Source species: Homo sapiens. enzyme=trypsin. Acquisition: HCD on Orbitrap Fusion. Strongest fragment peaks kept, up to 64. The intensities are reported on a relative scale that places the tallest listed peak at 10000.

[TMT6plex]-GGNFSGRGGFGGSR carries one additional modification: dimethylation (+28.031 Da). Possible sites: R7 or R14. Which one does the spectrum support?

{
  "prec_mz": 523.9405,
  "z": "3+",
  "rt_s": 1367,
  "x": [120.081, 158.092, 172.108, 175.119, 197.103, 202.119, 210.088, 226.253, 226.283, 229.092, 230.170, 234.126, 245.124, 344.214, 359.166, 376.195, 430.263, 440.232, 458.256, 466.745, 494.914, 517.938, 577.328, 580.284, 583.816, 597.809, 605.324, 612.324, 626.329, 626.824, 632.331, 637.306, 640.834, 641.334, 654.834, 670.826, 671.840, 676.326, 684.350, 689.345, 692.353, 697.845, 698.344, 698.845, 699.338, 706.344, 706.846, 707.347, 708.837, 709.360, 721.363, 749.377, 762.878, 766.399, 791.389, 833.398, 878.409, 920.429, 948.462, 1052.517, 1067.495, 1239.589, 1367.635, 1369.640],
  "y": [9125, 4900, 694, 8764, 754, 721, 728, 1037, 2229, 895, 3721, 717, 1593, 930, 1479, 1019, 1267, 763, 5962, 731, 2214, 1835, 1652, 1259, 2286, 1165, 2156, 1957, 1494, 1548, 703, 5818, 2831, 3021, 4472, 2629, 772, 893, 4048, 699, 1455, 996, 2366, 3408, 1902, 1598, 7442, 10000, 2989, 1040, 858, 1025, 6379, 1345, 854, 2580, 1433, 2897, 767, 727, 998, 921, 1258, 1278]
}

The ion evidence from y1+ at 175.119, y7+ at 637.306 and b12++ at 654.834 matches a modified R7 and not a modification on R14. R7 is the site: [TMT6plex]-GGNFSGR[Dimethyl]GGFGGSR.

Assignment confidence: highly likely, 90%
Fragment ions: immonium F = 120.081, y1-NH3+ = 158.092, y1+ = 175.119, intact tag = 230.170, y2-NH3+ = 245.124, b2+ = 344.214, y4-NH3+ = 359.166, y4+ = 376.195, a3+ = 430.263, b3+ = 458.256, parent-H2O+++ = 517.938, a4+ = 577.328, y6+ = 580.284, b10++ = 597.809, b4+ = 605.324, b11++ = 626.329, y7+ = 637.306, b12++ = 654.834, b13-H2O++ = 689.345, b5+ = 692.353, b13++ = 698.344, b13++ iso1 = 698.845, b6+ = 749.377, y10-NH3+ = 948.462